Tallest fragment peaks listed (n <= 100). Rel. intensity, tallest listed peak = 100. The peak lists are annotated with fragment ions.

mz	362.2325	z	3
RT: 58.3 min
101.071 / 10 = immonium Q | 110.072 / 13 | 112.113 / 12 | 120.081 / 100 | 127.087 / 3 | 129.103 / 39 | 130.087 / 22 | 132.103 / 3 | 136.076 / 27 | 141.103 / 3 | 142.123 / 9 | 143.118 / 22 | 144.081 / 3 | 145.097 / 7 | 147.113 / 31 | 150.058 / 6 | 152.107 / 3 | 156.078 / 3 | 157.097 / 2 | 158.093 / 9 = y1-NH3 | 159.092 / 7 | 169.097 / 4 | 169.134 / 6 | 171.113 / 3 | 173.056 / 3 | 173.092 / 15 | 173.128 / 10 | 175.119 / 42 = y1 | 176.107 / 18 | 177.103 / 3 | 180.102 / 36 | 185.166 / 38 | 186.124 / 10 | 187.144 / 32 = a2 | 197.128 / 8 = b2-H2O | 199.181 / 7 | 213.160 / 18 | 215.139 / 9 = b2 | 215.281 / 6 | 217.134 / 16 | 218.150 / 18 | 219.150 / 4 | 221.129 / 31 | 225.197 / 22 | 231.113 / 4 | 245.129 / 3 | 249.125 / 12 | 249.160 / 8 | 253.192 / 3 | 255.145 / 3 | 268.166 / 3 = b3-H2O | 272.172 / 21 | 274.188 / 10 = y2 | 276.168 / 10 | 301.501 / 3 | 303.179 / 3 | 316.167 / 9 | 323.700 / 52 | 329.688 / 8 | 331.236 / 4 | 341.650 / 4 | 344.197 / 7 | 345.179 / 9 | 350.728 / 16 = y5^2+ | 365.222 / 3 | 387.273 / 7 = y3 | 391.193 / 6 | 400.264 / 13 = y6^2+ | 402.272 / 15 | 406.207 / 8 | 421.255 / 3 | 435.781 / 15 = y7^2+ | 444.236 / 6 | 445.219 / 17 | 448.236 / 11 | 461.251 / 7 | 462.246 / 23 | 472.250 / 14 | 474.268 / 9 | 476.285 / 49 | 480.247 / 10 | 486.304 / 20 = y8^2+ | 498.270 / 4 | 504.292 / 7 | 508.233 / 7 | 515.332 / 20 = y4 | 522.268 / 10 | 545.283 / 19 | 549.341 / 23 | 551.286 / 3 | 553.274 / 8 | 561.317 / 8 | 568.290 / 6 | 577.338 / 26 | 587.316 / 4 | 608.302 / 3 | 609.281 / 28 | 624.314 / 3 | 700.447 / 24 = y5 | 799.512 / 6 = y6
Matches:
  LTAVK(cam)QIVR (prob. 0.90)
Elemental formula: C48H89N15O13; Monoisotopic mass: 1083.6764 Da; Error: -0.7 ppm; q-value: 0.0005; Source protein: Serum response factor-binding protein 1 (SRFBP1, A0A8V0X7V0); Taxon: Gallus gallus

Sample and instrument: Conditions of this sample: organism: Gallus gallus; fraction: high-pH fraction 7. Proteins were proteolysed with trypsin. Which instrument and fragmentation? Q Exactive and HCD.